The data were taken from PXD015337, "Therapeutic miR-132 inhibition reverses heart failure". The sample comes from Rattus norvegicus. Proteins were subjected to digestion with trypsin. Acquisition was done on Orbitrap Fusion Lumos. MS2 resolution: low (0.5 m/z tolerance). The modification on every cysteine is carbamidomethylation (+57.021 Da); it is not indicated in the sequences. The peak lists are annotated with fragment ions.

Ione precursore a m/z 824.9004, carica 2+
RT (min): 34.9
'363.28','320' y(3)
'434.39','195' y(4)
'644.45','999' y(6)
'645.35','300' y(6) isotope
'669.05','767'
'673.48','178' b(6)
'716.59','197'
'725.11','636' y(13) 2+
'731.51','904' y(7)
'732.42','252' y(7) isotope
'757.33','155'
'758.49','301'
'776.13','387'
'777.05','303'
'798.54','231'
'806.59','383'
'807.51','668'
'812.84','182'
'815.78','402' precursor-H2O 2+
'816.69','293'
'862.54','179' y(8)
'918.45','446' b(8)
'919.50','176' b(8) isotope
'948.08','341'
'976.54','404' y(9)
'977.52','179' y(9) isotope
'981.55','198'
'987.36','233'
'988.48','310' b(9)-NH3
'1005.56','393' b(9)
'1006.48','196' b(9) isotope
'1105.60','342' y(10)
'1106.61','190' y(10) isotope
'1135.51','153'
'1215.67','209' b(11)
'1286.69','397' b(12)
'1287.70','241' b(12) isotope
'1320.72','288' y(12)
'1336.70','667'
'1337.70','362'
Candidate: SLQSQENMSPLASTR (99%)
Mods: none
Molecular formula: C66H113N21O26S
Taxon: Rattus norvegicus
Stretches of unproven order: S1-L2, S4-Q5, P10-L11, S13-R15